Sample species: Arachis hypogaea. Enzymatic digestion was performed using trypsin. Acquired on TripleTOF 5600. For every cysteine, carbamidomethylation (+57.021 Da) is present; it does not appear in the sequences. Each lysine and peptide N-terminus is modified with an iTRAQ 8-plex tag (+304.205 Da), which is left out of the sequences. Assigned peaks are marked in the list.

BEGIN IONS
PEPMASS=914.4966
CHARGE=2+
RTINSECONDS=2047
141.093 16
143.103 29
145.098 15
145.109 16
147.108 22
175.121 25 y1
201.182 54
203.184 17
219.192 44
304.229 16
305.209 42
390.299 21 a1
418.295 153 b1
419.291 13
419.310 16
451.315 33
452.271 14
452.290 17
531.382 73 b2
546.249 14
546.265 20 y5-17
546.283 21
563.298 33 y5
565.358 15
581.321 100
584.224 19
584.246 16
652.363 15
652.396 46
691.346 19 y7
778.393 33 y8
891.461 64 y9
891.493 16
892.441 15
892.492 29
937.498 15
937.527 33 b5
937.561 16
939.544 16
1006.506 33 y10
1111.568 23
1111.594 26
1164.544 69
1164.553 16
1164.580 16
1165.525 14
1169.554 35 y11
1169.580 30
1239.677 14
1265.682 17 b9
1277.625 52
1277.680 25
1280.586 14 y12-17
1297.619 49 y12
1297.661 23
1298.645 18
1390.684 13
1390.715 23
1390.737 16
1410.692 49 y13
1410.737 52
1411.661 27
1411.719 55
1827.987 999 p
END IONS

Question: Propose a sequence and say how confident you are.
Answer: LIQYDISGAPFGSR
How sure: 99%
Probable co-eluting peptide: FEPNQEDLILQGDSSISNK/3 at m/z 914.82, with 451.315 = y1, 565.358 = y2, 581.321 = b2, 939.544 = y6, 1164.544 = b7, 1277.625 = b8, 1390.715 = b9